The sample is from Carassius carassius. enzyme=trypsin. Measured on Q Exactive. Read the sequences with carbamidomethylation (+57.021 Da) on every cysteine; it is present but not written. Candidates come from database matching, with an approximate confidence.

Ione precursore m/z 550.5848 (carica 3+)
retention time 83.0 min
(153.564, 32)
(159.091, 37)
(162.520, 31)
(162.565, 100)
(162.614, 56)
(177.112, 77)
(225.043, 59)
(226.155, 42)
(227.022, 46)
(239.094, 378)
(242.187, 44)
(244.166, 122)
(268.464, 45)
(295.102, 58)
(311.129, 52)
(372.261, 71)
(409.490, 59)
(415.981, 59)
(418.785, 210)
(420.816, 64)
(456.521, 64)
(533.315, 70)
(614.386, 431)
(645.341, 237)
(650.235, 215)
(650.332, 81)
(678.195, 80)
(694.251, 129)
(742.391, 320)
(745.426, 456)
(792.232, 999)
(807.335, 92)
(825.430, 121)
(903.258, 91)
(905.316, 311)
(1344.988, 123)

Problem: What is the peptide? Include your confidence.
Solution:
1. [-17.0265]-QHS[+79.9663]FDNIMLEKPK [99%]

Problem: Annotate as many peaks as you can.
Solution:
244.166  y2
372.261  y3
614.386  y5
745.426  y6
678.195  b5
792.232  b6
905.316  b7
226.155  y2-18
694.251  b6-98
807.335  b7-98

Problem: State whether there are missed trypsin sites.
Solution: No site was missed.

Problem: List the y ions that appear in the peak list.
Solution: y2, y3, y5 and y6.